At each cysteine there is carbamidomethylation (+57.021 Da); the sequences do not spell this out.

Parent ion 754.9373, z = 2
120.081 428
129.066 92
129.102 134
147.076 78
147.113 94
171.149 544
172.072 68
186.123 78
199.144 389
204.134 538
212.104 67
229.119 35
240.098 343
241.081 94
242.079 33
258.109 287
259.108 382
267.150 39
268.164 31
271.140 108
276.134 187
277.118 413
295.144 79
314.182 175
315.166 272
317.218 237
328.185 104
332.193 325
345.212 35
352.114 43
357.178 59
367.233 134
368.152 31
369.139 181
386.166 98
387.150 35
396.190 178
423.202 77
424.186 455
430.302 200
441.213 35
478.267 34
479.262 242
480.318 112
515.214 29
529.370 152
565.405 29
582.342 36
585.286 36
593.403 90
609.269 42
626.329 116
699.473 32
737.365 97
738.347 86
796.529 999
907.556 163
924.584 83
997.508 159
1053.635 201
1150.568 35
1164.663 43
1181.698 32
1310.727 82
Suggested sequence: VVEQEQPGLVILGK
Probability: 99%
Alternative assignments: none in contention
Molecular formula: C68H117N17O21
Theoretical neutral mass: 1507.8610 Da
Matched intensity: 48%
Source protein: Electron transfer flavoprotein subunit beta (NEMVEDRAFT_v1g192806, A7SRQ1)
Position in protein: 111-124
Peak annotations: {"y8": 796.529, "a2": 171.149, "y2": 204.134, "b2": 199.144, "y3": 317.218, "y10": 1053.635, "y4": 430.302, "EQE-H2O internal": 369.139, "y9-NH3": 907.556, "y5": 529.370, "PGLV internal": 367.233, "y1-H2O": 129.102, "PGLVI internal": 480.318, "b3": 328.185, "QEQ internal": 386.166, "y1": 147.113, "PGLVIL internal": 593.403, "y9": 924.584, "y12": 1310.727, "y2-H2O": 186.123, "VEQ internal": 357.178, "y11-NH3": 1164.663, "b5": 585.286, "y11-H2O++": 582.342, "EQE internal": 387.150, "y11": 1181.698, "y7": 699.473, "PGL internal": 268.164}

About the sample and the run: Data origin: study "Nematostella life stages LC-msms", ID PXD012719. Organism: Nematostella vectensis. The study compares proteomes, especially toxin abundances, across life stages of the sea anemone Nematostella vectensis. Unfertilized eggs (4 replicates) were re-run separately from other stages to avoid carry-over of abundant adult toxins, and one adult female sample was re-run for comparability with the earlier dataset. The protein sample was treated with trypsin for digestion. Fragmentation: HCD; instrument: Q Exactive.